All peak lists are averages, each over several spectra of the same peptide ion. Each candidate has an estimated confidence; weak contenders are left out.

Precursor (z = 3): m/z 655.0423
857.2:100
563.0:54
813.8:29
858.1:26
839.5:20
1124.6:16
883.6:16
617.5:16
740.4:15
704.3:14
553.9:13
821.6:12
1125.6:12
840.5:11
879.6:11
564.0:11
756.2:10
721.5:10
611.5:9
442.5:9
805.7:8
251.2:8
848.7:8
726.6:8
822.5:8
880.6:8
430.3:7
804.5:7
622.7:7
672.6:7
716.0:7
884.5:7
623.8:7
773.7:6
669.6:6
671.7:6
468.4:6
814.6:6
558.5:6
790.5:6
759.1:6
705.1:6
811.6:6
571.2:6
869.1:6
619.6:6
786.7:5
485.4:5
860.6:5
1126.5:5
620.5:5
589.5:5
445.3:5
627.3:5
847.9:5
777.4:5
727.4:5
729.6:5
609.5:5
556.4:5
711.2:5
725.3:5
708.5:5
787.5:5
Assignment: LHSFAIGLPGSPDLLAARK (prob. 99%)
Modified residues: none
Calculated mass: 1962.1051 Da
Intensity explained: 58%
Bond coverage: 11 of 18
From protein: Probable asparagine synthetase [glutamine-hydrolyzing] (asn1, P78753)
Residues: 275-293
Taxon: Schizosaccharomyces pombe
Residues the ladder does not order: I6-G7, P9-S11, D13-L14, A16-K19
Marked peaks:
445.3,y4
558.5,y5 +L
883.6,y8 +PDL
442.5,y8++
1124.6,y11 +PGS
563.0,y11++
619.6,y12++ +L
704.3,y14++ +IG
740.4,y15++ +A
813.8,y16++ +F
857.2,y17++ +S
617.5,y18+++ +H
251.2,b2 +LH
485.4,b4 +SF
556.4,b5 +A
839.5,b8 +IGL
589.5,b12++
553.9,y11-H2O++
708.5,b7-H2O
821.6,b8-H2O
822.5,b8-H2O iso1
840.5,b8 iso1
884.5,y8 iso1
1125.6,y11 iso1

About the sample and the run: Sample from Schizosaccharomyces pombe. Spectra were acquired by CID fragmentation. MS2 resolution: low (0.5 m/z tolerance).